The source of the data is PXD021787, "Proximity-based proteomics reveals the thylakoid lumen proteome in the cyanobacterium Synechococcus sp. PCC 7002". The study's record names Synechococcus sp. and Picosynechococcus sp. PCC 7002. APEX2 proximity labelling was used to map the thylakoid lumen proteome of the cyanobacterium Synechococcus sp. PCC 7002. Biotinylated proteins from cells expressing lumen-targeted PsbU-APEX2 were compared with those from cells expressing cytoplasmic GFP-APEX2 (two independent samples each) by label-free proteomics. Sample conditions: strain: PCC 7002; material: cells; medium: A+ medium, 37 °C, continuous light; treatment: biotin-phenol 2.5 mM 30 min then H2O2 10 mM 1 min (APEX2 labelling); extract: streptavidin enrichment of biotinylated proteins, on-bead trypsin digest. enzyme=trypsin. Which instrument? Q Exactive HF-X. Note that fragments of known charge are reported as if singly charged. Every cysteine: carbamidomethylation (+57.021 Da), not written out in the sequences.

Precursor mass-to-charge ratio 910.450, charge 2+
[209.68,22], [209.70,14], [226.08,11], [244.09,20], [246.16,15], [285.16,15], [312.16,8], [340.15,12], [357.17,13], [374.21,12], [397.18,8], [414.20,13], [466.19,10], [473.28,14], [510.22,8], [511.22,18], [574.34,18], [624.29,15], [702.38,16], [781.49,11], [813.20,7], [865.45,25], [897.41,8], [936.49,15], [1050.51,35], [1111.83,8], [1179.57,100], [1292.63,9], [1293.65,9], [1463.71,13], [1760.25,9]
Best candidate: QDLGNIENAYQTVQAR (confidence 99%)
Monoisotopic mass: 1818.8860 Da | Intensity explained: 77% | Bonds covered: 12 of 15 | Source protein: Phosphoribosylaminoimidazole-succinocarboxamide synthase (purC, B1XNE9) | Observed mass: 1818.885 Da | Stretches of unproven order: Q1-D2, N5-I6, A15-R16
Assigned peaks: 226.08: b2-H2O, 244.09: b2, 246.16: y2, 285.16: internal-LGN, 340.15: b3-NH3, 357.17: b3, 374.21: y3, 397.18: b4-NH3, 414.20: b4, 473.28: y4, 510.22: b5-H2O, 511.22: b5-NH3, 574.34: y5, 624.29: b6-NH3, 702.38: y6, 865.45: y7, 936.49: y8, 1050.51: y9, 1179.57: y10, 1463.71: y13